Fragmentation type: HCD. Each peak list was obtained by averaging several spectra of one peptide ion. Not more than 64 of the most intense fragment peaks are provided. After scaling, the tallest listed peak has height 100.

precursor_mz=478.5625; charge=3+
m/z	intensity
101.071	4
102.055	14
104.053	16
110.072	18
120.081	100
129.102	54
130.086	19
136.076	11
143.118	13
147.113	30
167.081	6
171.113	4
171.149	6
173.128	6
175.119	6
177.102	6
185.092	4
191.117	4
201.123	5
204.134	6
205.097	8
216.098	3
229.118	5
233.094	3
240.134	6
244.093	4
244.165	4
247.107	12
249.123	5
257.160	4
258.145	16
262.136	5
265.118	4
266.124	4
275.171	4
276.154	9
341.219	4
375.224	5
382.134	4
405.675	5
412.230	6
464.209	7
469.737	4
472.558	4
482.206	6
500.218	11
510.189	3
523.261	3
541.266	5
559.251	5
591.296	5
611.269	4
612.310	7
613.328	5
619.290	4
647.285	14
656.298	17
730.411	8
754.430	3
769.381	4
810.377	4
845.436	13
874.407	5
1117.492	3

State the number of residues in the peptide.
Its length is 11 residues.

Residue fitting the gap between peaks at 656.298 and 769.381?
A difference of 113.083 is observed; it matches leucine or isoleucine (L/I), residue mass 113.084.

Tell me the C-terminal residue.
That is lysine (K).

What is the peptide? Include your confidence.
  EMKEFLDEHQK [0.99]

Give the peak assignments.
imm Q at 101.071, a1 at 102.055, imm M at 104.053, imm H at 110.072, imm F at 120.081, y1-H2O at 129.102, y1-NH3 at 130.086, y1 at 147.113, int LD-CO at 201.123, int LD at 229.118, a2 at 233.094, y2-H2O at 257.160, y2-NH3 at 258.145, y4-H2O 2+ at 262.136, int HQ at 266.124, y2 at 275.171, int DEH at 382.134, y3 at 412.230, parent-H2O 3+ at 472.558, b4-H2O at 500.218, int DEHQ at 510.189, y4-H2O at 523.261, y4 at 541.266, b5-H2O at 647.285, y5 at 656.298, y6 at 769.381

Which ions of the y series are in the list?
y1, y2, y3, y4, y5 and y6.

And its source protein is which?
Thiol:disulfide interchange protein DsbC (dsbC, P0AEG6), residues 221 to 231.

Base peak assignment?
At m/z 120.081: imm F, corresponding to the immonium ion of phenylalanine.

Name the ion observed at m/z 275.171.
The identity of the m/z 275.171 peak is y2: the last 2 residues (QK), charge 1+.